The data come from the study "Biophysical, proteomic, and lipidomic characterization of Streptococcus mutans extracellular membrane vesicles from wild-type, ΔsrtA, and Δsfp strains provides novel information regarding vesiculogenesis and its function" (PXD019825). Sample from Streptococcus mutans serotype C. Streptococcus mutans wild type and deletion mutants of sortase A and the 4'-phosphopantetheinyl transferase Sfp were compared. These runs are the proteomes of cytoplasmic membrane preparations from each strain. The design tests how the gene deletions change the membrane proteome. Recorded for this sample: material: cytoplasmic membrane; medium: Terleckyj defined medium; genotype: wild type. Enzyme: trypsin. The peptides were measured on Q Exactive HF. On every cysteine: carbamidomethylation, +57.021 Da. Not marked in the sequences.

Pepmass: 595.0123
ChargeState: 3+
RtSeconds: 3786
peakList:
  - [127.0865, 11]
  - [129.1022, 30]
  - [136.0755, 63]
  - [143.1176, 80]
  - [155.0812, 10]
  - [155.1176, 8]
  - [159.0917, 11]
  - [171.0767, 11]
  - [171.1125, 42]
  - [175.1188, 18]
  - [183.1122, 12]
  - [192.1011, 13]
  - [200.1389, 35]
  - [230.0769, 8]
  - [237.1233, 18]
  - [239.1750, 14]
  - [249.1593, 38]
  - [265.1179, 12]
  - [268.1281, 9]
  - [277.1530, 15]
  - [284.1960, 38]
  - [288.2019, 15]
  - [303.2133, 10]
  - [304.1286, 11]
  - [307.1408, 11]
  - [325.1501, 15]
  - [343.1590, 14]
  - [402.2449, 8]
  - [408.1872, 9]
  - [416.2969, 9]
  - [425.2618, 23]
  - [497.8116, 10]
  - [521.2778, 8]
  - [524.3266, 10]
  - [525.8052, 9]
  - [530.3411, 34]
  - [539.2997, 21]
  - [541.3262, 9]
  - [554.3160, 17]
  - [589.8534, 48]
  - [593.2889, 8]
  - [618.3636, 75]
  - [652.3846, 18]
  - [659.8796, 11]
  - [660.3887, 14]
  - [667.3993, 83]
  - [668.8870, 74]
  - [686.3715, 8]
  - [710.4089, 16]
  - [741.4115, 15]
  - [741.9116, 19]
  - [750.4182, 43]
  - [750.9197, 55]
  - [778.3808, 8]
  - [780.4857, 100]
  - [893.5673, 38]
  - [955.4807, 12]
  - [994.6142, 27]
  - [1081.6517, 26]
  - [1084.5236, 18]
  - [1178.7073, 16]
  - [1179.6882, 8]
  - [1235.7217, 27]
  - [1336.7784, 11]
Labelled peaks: y2+ +RK at 303.2133; y3+ +L at 416.2969; y4+ +N at 530.3411; y5+ +H at 667.3993; y6+ +L at 780.4857; y7+ +I at 893.5673; y8+ +T at 994.6142; y8++ at 497.8116; y9+ +S at 1081.6517; y9++ at 541.3262; y10+ +P at 1178.7073; y10++ at 589.8534; y11+ +G at 1235.7217; y11++ at 618.3636; y12+ +T at 1336.7784; y12++ at 668.8870; y13++ +Y at 750.4182; b2+ +GL at 171.1125; b3+ +I at 284.1960; y1-H2O+ at 129.1022; y3-NH3++ at 200.1389; y12-H2O++ at 659.8796; y13-H2O++ at 741.4115; y13-NH3++ at 741.9116; a2+ at 143.1176; GP-CO internal at 127.0865; GP internal at 155.0812; YT-CO internal at 237.1233; IY-CO internal at 249.1593; YT internal at 265.1179; IY internal at 277.1530; TGPS internal at 343.1590; Imm-Y at 136.0755; y13++ M+1 at 750.9197
ID: GLIYTGPSTILHNLRK, 99%
PTMs: none
Molecular formula: C81H135N23O22
Theoretical neutral mass: 1782.0152 Da
Precursor error: -0.1 ppm
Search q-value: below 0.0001
Source protein: Cell division protein FtsA (ftsA, A0AAX1JZP4)
Protein's organism: Streptococcus mutans
Observed mass: 1782.015 Da
Residues the ladder does not order: G1-L2, R15-K16